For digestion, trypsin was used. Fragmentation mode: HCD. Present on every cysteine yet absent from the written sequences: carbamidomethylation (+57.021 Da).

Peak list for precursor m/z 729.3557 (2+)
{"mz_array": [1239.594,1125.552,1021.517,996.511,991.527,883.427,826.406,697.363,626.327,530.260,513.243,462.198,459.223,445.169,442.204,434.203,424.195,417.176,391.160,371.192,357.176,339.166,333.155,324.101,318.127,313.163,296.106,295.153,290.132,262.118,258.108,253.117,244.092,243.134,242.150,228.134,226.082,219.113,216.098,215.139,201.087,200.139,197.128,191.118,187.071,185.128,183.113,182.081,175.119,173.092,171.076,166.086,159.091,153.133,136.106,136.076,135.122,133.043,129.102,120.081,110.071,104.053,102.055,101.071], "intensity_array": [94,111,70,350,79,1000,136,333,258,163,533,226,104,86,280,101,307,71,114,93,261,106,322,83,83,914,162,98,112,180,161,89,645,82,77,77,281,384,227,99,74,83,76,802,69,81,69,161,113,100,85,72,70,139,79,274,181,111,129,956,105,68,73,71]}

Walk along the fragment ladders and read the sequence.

Converting the precursor at m/z 729.3557 (2+) to neutral mass gives 1456.697 Da.

Starting from water plus a proton (19.018), the y series reads from the C-terminus:
y1 153.133: +134.115 = K(+6.02)
y2 313.163: +160.030 = C(+57.02)
y3 442.204: +129.041 = E
y4 513.243: +71.039 = A
y5 626.327: +113.084 = L/I
y6 697.363: +71.036 = A
y7 826.406: +129.043 = E
y8 883.427: +57.021 = G
y9 996.511: +113.084 = L/I
y10 1125.552: +129.041 = E
y11 1239.594: +114.042 = N
Delta mass, final y ion to intact peptide (MH+): 218.11 = a gap consistent with A + F

From a start of one proton (1.007), the b ions read from the N-terminal end:
b2 219.113: +218.106 = a gap consistent with A + F
b3 333.155: +114.042 = N
b4 462.198: +129.043 = E

Result: [218.106 Da]NELGEALAECK(+6.02), incomplete where a mass is shown. Leu and Ile weigh the same, so both are written L.

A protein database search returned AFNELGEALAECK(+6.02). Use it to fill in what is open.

218.106: AF, 218.106 by calculation
Its calculated mass is 1456.696 Da, and the precursor gives 1456.697.

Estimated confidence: 0.99
Assignments: 883.427 y8, 120.081 imm F, 313.163 y2, 191.118 a2, 244.092 NE internal, 513.243 y4, 219.113 b2, 996.511 y9, 697.363 y6, 333.155 b3, 424.195 y3-H2O, 226.082 NE-H2O internal, 442.204 y3, 357.176 NEL internal, 626.327 y5, 216.098 NE-CO internal, 462.198 b4, 135.122 y1-H2O, 262.118 FN internal, 258.108 GEA internal, 153.133 y1, 826.406 y7, 391.160 FNE internal, 133.043 imm C(cam), 1125.552 y10, 339.166 NEL-H2O internal, 434.203 a4, 173.092 EA-CO internal, 215.139 EL-CO internal, 295.153 y2-H2O, 1239.594 y11, 371.192 LGEA internal, 445.169 b4-NH3, 243.134 EL internal, 185.128 AL internal, 136.106 y1-NH3, 201.087 EA internal, 102.055 imm E, 187.071 GE internal